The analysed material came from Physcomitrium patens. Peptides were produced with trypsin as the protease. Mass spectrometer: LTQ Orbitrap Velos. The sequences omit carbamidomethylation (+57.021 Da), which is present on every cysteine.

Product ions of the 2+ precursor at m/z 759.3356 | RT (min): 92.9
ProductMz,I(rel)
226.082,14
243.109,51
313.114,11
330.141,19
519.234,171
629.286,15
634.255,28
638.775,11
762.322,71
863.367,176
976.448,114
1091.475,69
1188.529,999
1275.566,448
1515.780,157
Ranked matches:
1. NQSPDLTQDPSCR, 99%
Modified residues: only the fixed ones | Theoretical neutral mass: 1516.6576 Da | Backbone bonds with an ion: 8 of 12
Peak labels:
226.082	b2-NH3
243.109	b2
313.114	b3-NH3
330.141	b3
519.234	y4
629.286	y11-H2O++
634.255	y5
762.322	y6
863.367	y7
976.448	y8
1091.475	y9
1188.529	y10
1275.566	y11